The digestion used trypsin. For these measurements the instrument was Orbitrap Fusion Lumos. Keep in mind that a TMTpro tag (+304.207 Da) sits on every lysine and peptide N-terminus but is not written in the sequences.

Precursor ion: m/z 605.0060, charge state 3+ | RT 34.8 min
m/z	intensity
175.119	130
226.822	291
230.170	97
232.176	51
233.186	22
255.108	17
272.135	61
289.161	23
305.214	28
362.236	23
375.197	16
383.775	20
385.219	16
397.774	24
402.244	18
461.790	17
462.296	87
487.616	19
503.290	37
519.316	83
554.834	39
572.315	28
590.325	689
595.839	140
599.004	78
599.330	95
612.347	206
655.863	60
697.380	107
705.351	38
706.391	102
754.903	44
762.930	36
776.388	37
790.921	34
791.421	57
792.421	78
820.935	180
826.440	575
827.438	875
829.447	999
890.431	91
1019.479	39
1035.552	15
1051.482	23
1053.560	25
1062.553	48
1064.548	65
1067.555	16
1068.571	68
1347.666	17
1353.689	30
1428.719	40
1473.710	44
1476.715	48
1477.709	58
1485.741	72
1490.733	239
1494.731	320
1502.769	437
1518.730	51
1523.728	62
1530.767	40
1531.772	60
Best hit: GKENADSTLNR, probability 99%
Mods: only the fixed ones; Molecular formula: C63[13C]14H131N19[15N]4O26; Theoretical neutral mass: 1811.9987 Da; Precursor error: -1.4 ppm; Intensity explained: 29%; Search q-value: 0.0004
Interpreted peaks:
175.119 → y1+
272.135 → y2-NH3+
289.161 → y2+
305.214 → whole tag
362.236 → b1+
385.219 → y3-NH3+
397.774 → b2++
402.244 → y3+
462.296 → b3++
503.290 → y4+
519.316 → b4++
554.834 → b5++
572.315 → y5-H2O+
590.325 → y5+
599.004 → p-H2O+++
599.330 → p-NH3+++
612.347 → b6++
655.863 → b7++
697.380 → b8-H2O++
705.351 → y6+
706.391 → b8++
762.930 → b9++
776.388 → y7+
890.431 → y8+
1019.479 → y9+